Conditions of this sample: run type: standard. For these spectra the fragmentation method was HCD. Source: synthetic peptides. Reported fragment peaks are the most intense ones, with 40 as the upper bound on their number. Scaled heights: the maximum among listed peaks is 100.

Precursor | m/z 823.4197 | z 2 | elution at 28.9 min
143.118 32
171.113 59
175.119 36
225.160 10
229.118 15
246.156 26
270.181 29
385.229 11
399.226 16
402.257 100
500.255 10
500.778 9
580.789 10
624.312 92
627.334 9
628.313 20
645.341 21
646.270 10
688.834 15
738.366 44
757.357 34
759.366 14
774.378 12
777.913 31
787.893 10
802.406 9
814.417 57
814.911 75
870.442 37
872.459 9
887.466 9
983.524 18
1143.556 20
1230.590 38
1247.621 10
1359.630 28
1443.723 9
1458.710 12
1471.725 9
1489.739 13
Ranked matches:
1) AVVESC(+57.02)LLEQDRAR	99%
Mods: carbamidomethylation on C6
Elemental formula: C67H116N22O24S
Share of listed intensity explained: 93%
Fragment annotation: 175.119 = y1 | 246.156 = y2 | 402.257 = y3 | 645.341 = y5 | 774.378 = y6 | 887.466 = y7 | 500.778 = y8^2+ | 580.789 = y9^2+ | 1247.621 = y10 | 624.312 = y10^2+ | 688.834 = y11^2+ | 738.366 = y12^2+ | 787.893 = y13^2+ | 171.113 = b2 | 270.181 = b3 | 399.226 = b4 | 759.366 = b7 | 872.459 = b8 | 1471.725 = b13 | 385.229 = y3-NH3 | 500.255 = y4-NH3 | 627.334 = y5-H2O | 628.313 = y5-NH3 | 757.357 = y6-NH3 | 870.442 = y7-NH3 | 983.524 = y8-NH3 | 1143.556 = y9-NH3 | 1230.590 = y10-NH3 | 1359.630 = y11-NH3 | 1458.710 = y12-NH3 | 143.118 = a2 | 1443.723 = a13 | 814.417 = precursor-H2O^2+ | 814.911 = precursor-NH3^2+ | 229.118 = int(VE)